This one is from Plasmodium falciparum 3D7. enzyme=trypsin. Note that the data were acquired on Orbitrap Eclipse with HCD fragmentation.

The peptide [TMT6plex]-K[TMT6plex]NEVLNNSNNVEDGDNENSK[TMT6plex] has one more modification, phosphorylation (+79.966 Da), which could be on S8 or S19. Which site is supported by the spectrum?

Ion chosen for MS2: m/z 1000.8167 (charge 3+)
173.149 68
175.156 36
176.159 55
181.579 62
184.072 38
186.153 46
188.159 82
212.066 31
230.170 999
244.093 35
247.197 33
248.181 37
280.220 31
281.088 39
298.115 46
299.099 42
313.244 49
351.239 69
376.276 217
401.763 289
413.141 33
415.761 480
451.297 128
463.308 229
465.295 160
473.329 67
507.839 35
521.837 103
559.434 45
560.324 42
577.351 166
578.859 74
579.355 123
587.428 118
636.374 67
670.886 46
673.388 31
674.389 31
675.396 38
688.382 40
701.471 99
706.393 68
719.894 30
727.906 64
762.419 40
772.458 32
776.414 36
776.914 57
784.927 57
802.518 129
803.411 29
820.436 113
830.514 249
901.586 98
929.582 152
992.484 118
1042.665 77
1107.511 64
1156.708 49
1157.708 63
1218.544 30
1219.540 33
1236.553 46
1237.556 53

Fits S8, not S19: y2 at 463.308, y3 at 577.351 and y7 at 992.484. It sits on S8: [TMT6plex]-K[TMT6plex]NEVLNNS[Phospho]NNVEDGDNENSK[TMT6plex].

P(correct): 90%
Explained peaks:
ion	m/z
whole tag	230.170
int(NE)	244.093
b2(2+)	351.239
y1	376.276
b3(2+)	415.761
y2	463.308
b4(2+)	465.295
b5(2+)	521.837
a1	559.434
y3-NH3	560.324
y3	577.351
b6(2+)	578.859
b1	587.428
y4-H2O	688.382
b2	701.471
y4	706.393
a3	802.518
y5-NH3	803.411
y5	820.436
b3	830.514
a4	901.586
b4	929.582
y7	992.484
b5	1042.665
y8	1107.511
b6	1156.708
b6 13C	1157.708
y9-H2O	1218.544
y9-H2O 13C	1219.540
y9	1236.553
y9 13C	1237.556